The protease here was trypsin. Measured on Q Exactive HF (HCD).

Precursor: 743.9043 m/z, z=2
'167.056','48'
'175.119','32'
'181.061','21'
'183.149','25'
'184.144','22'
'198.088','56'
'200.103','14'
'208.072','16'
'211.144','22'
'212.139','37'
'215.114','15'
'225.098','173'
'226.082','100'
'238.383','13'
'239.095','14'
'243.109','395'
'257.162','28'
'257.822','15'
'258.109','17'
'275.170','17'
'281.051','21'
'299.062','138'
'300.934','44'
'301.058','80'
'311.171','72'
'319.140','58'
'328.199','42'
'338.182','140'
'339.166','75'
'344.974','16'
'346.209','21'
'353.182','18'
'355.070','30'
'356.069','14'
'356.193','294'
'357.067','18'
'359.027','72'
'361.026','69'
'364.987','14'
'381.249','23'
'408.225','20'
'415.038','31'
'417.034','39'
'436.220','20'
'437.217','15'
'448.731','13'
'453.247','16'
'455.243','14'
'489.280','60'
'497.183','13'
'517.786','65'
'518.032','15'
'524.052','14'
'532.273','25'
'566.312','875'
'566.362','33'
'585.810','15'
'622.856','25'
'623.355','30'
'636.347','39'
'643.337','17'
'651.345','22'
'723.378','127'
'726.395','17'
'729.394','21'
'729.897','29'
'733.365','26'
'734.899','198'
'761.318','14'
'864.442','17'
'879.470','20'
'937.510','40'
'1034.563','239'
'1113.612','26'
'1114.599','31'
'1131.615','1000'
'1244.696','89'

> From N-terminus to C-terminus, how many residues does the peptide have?
It has 13 residues.

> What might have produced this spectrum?
  QNLPPK[+86.0368]SFGASVR - 0.90

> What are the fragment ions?
  1131.615 y10
  566.312 y10++
  243.109 b2
  356.193 b3
  1034.563 y9
  734.899 prec-H2O++
  225.098 b2-H2O
  338.182 b3-H2O
  723.378 y7
  226.082 b2-NH3
  1244.696 y11
  339.166 b3-NH3
  517.786 y9++
  489.280 y5
  328.199 a3
  937.510 y8
  636.347 y6
  175.119 y1
  1114.599 y10-NH3
  623.355 y11++ 13C
  257.162 y2-NH3
  1113.612 y10-H2O
  183.149 internal LP-CO
  622.856 y11++
  211.144 internal LP
  436.220 b4-NH3
  453.247 b4
  215.114 a2

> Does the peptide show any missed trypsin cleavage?
None were missed.

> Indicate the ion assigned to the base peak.
Assignment for m/z 1131.615: y10, i.e. the last 10 residues (PPKSFGASVR), charge 1+.

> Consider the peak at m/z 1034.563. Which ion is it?
The peak at m/z 1034.563 is the ion y9, which here means the last 9 residues (PKSFGASVR), charge 1+.